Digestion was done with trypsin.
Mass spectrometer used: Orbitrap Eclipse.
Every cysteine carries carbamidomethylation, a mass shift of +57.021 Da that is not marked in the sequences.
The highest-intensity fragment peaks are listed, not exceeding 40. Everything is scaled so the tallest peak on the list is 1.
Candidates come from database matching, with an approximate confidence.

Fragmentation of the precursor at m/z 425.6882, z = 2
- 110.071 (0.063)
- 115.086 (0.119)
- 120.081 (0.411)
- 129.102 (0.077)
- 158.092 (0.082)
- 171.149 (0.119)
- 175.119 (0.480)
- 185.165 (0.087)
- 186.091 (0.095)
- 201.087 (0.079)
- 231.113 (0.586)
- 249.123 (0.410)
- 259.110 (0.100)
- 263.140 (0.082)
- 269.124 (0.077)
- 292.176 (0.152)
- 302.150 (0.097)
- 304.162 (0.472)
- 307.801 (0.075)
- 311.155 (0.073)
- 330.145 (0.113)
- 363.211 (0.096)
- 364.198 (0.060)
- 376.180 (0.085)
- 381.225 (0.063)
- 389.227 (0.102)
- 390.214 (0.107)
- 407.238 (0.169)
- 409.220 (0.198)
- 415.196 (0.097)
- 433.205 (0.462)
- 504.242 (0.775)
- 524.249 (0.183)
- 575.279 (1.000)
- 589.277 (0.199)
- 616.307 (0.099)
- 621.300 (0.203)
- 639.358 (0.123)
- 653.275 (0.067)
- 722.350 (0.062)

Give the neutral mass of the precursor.
In daltons, 849.362, from (m/z − 1.00728) × 2.

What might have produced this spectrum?
NDPDFSR, 98%

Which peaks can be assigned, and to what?
120.081: F immonium
158.092: y1-17
175.119: y1
302.150: y5-18^2+
311.155: y5^2+
409.220: y3
524.249: y4
621.300: y5
Probably co-isolated: EFAAEER/2 at m/z 426.20, with y2 304.162, y3 433.205, y4 504.242, y5 575.279, y6 722.350